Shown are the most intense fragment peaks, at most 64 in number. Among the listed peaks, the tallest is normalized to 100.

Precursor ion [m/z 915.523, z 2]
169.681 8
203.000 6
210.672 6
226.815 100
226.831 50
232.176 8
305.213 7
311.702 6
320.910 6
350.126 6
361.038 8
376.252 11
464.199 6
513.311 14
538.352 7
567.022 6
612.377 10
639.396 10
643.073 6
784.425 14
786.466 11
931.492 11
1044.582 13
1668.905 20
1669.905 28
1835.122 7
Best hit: [TMTpro]-AHVGDFIFTSK[TMTpro] - 99%
Molecular formula: C73[13C]14H134N16[15N]4O22
Share of listed intensity explained: 28%
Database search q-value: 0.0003
Observed mass: 1829.031 Da
Fragment matches: 305.213: cleaved tag | 376.252: b1 | 513.311: b2 | 538.352: y2 | 612.377: b3 | 639.396: y3 | 784.425: b5 | 786.466: y4 | 931.492: b6 | 1044.582: b7

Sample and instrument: The protease here was trypsin. Which instrument? Orbitrap Fusion Lumos.